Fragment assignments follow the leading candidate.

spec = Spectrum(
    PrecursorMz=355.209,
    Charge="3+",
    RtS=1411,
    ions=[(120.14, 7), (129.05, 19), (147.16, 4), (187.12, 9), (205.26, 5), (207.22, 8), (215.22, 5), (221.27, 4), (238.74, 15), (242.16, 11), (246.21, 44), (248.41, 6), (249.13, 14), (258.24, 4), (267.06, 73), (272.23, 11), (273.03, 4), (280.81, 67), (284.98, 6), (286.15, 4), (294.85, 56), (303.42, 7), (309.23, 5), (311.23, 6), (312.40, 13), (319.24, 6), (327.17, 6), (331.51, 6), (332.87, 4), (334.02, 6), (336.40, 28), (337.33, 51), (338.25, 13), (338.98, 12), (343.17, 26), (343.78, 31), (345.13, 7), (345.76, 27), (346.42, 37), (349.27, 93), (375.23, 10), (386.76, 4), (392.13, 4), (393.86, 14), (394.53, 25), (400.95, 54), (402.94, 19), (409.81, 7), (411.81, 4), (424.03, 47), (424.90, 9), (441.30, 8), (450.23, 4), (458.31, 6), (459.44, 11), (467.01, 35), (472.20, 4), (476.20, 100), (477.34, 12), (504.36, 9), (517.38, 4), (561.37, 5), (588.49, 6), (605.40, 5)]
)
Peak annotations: 147.16 y(1), 246.21 y(2), 375.23 y(3), 238.74 y(4)++, 312.40 y(5)++, 411.81 y(7)++, 242.16 b(2), 441.30 b(4), 221.27 b(4)++, 588.49 b(5), 294.85 b(5)++, 409.81 b(7)++, 459.44 b(8)++, 129.05 y(1)-H2O, 336.40 b(6)-H2O++, 400.95 b(7)-H2O++, 476.20 y(4) or y(8)++, 349.27 precursor-H2O+++, 120.14 imm(F)
Top hit: LKQAFTEVK
Probability correct: 99%
Theoretical neutral mass: 1062.6073 Da
Matched intensity: 42%
Bonds covered: 6 of 8
Order not fixed by the main ion series: L1-K2, Q3-A4

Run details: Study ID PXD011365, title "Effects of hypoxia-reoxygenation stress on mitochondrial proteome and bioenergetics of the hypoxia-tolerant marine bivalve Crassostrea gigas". The origin of the sample is Magallana gigas. Sample details: material: gill mitochondria. Protease: trypsin. The peptide ions were fragmented by CID. Fragment masses are of low resolution, good to about 0.5 m/z.